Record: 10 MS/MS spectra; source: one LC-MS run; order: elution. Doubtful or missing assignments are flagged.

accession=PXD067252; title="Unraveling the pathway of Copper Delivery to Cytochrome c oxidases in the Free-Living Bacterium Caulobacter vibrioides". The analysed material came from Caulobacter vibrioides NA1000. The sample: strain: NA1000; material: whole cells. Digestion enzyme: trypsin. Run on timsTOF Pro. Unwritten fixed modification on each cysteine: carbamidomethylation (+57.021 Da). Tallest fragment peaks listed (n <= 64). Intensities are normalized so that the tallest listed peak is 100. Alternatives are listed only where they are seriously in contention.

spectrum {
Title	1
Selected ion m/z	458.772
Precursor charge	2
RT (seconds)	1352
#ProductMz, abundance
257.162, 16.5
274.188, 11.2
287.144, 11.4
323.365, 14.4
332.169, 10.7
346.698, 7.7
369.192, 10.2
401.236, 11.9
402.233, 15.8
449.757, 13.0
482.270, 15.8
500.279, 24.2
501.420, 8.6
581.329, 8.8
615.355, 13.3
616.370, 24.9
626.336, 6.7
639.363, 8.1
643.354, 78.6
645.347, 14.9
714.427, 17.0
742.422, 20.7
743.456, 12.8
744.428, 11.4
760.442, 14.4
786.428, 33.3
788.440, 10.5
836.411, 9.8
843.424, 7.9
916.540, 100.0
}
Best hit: no peptide assigned

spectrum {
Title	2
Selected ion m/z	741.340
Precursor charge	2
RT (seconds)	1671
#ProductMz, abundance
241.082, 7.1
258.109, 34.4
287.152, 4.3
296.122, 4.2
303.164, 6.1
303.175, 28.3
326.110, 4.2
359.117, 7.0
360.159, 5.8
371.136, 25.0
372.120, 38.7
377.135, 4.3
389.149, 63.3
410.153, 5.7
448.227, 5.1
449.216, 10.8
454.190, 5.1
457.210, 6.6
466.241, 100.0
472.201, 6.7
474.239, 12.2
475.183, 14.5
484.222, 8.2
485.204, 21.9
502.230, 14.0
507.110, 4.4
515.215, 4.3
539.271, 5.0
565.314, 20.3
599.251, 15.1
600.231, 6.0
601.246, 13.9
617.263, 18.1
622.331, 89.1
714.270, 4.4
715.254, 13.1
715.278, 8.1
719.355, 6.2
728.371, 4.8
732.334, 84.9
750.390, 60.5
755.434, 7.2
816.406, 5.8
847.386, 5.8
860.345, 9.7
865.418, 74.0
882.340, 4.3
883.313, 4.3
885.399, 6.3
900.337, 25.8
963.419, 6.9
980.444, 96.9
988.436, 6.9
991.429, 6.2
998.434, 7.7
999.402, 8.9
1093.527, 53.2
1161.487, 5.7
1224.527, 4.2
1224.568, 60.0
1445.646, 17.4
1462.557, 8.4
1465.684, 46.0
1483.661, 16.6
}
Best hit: no confident match

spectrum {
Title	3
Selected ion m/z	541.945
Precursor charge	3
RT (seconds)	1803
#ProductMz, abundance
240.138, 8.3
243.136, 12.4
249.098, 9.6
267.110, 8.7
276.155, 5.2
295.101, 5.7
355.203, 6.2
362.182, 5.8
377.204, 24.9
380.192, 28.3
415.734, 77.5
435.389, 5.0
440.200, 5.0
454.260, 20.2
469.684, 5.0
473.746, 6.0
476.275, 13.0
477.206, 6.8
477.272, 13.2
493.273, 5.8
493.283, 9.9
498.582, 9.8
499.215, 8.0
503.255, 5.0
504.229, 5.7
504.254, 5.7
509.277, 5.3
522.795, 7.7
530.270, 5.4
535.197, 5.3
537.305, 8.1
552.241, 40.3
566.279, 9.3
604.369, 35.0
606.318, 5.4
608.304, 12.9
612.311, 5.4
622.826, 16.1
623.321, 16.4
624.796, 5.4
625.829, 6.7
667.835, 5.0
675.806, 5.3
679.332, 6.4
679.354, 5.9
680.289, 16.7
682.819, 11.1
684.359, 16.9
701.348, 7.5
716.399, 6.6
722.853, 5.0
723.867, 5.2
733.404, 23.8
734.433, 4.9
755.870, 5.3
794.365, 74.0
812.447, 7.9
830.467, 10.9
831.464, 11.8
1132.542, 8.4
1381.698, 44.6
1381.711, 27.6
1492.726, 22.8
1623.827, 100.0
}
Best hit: none found

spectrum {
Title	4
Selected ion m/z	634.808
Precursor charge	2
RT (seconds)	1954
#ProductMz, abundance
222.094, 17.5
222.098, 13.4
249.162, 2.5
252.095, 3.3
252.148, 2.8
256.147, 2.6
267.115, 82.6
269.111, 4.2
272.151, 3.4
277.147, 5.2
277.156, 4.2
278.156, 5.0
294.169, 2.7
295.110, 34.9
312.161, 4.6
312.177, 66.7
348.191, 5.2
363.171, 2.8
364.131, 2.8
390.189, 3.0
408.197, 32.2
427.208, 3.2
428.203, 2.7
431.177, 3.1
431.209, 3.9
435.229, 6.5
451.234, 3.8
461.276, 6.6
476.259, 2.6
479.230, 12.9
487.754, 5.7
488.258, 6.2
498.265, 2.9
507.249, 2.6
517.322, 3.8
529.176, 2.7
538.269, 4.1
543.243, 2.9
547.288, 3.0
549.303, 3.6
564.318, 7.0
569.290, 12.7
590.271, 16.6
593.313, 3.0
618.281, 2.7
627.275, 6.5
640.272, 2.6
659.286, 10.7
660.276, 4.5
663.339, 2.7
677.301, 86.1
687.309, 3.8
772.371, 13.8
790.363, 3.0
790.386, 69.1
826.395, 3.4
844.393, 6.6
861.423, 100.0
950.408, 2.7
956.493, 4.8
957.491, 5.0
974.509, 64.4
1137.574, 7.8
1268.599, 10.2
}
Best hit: no reliable match

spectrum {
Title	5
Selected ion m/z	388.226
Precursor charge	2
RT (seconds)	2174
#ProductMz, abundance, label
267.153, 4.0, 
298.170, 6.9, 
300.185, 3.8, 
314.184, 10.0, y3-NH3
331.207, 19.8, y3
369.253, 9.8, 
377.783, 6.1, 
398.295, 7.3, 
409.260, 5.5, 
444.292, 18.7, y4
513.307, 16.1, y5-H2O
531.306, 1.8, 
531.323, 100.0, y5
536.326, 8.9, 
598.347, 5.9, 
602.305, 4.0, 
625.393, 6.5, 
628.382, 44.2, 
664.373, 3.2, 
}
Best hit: LMSLVGR
Confidence in the match: 70%
Competing matches: none found

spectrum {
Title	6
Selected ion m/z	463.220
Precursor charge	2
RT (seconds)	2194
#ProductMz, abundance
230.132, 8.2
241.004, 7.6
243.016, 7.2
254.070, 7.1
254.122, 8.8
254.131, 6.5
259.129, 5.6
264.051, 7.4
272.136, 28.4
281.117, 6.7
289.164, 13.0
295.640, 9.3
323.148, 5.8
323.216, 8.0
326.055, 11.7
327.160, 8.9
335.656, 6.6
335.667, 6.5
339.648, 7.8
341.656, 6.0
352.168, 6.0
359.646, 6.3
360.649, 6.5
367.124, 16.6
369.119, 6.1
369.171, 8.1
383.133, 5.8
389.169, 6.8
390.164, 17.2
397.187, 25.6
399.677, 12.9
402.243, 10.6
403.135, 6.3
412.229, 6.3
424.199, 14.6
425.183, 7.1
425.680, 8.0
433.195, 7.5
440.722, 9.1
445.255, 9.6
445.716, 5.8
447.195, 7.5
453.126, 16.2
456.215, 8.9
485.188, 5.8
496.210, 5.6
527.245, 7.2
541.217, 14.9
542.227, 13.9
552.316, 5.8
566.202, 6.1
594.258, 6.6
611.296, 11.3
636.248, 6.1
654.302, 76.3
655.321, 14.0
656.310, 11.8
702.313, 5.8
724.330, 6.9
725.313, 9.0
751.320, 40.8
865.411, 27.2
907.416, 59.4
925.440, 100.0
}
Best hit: none found

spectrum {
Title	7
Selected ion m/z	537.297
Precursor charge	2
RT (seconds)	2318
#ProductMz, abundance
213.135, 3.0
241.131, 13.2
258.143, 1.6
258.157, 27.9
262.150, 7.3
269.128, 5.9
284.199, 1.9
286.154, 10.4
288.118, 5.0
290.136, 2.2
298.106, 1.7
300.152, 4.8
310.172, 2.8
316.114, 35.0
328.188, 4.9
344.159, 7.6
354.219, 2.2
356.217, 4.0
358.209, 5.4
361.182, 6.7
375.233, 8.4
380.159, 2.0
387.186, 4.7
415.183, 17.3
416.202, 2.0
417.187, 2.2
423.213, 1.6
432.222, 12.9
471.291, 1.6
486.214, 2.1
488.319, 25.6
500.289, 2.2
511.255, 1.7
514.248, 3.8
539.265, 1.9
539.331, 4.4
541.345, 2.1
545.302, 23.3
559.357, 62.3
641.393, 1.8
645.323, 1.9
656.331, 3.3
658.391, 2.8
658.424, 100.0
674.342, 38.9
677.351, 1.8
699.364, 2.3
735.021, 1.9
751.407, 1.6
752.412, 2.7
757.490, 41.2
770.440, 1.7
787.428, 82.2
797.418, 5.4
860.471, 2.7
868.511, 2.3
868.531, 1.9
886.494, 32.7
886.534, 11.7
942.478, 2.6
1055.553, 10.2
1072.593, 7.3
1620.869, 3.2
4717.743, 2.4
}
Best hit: unknown
Part of the spectrum fits: DAEVVALLSR [z=2] - 262.150 (y2), 316.114 (b3), 375.233 (y3), 415.183 (b4), 488.319 (y4), 514.248 (b5), 559.357 (y5), 658.424 (y6), 757.490 (y7), 886.534 (y8)

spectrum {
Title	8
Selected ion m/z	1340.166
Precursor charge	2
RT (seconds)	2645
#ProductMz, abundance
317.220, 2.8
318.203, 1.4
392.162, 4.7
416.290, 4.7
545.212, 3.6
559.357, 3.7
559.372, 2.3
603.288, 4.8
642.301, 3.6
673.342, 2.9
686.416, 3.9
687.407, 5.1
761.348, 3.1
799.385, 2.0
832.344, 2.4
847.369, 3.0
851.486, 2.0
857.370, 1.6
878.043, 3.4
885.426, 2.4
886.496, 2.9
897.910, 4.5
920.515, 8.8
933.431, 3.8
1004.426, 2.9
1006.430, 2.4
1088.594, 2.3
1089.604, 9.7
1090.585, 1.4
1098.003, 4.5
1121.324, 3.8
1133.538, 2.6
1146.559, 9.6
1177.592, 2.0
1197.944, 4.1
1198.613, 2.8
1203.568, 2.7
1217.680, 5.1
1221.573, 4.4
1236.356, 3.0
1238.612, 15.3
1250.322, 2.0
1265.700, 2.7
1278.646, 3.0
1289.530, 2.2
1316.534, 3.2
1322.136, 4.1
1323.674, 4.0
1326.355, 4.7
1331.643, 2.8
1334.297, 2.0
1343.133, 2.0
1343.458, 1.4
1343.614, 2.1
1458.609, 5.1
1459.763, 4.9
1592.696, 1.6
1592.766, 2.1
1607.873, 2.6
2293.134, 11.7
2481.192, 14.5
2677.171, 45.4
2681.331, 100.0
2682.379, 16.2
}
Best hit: unassigned
Part of the spectrum fits: VVSTPCWELFDQQPAAYQAAVIGK [z=2] - 317.220 (y3), 416.290 (y4), 686.416 (y7), 920.515 (y9), 1459.763 (y14)

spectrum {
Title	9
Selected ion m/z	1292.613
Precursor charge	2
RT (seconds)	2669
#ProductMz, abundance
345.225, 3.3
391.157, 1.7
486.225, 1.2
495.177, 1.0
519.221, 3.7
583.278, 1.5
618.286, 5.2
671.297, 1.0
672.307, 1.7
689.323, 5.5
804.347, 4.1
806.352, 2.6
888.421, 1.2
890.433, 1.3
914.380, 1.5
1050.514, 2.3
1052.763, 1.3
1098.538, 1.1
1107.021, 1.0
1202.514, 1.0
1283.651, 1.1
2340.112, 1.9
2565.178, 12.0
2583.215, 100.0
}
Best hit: unidentified
Part of the spectrum fits: DQFQVADPNGQVFSSFDNEIGLR [z=2] - 345.225 (y3), 519.221 (b4), 618.286 (b5), 689.323 (b6), 804.347 (b7), 2340.112 (y21)

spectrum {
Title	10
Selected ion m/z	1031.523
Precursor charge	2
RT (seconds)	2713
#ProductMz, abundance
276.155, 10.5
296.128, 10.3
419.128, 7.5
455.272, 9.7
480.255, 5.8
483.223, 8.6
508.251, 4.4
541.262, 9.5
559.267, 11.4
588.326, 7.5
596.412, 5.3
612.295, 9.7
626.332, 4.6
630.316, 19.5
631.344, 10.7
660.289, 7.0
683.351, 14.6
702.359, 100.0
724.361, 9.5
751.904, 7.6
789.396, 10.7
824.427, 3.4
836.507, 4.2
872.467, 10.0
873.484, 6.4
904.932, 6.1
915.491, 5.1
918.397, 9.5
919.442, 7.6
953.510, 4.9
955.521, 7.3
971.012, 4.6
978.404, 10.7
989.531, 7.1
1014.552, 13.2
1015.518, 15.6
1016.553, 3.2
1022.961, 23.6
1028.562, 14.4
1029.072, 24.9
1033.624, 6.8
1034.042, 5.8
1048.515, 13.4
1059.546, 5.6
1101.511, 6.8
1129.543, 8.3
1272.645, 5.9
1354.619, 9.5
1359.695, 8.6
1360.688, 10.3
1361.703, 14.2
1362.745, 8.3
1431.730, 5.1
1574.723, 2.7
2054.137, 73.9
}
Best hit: not identified
Part of the spectrum fits: SLSEAAAAAFQAAGLPPEFGR [z=2] - 508.251 (y4), 702.359 (y6), 872.467 (y8), 1359.695 (b15), 1431.730 (y14)